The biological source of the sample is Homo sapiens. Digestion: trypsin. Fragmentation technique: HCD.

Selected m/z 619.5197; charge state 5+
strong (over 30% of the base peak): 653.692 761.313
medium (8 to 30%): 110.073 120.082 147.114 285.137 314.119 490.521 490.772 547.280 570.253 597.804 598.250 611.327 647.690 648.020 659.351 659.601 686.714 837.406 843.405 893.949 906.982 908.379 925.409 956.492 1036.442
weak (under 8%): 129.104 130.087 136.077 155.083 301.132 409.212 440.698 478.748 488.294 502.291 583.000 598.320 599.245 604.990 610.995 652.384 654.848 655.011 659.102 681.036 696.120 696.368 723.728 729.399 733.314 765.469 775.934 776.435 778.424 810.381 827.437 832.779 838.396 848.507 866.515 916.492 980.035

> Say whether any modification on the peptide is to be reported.
Yes, the peptide has cyclisation to pyroglutamate on the N-terminus.

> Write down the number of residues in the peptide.
The peptide is 25 residues long.

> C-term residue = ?
Lysine, symbol K.

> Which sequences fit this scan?
#1 (pyro)-QAMFHYFQVPDRLGILTHLYRDFDK (confidence 99%)

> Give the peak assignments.
110.073 is Imm-H; 120.082 is Imm-F; 129.104 is y1-H2O; 130.087 is y1-NH3; 136.077 is Imm-Y; 147.114 is y1; 155.083 is a2; 285.137 is int(FH); 301.132 is int(HY); 314.119 is b3; 409.212 is y3; 478.748 is y7^2+; 547.280 is y8^2+; 570.253 is a5; 583.000 is y14^3+; 597.804 is y9^2+; 598.250 is b5; 652.384 is int(PDRLGI); 653.692 is y16^3+; 686.714 is y17^3+; 729.399 is y18^3+; 733.314 is a6; 761.313 is b6; 778.424 is y19^3+; 832.779 is y20^3+; 837.406 is b14^2+; 843.405 is y6; 893.949 is b15^2+; 908.379 is b7; 956.492 is y7; 980.035 is y16^2+; 1036.442 is b8

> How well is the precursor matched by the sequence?
Theory gives m/z 619.5139; the error is then +9.4 ppm.

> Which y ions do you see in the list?
y1, y3, y6, y7, y8, y9, y14, y16, y17, y18, y19 and y20.

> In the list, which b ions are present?
b3, b5, b6, b7, b8, b14 and b15.

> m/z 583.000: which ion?
Ion y14^3+ is the peak at m/z 583.000: the last 14 residues (RLGILTHLYRDFDK), charge 3+.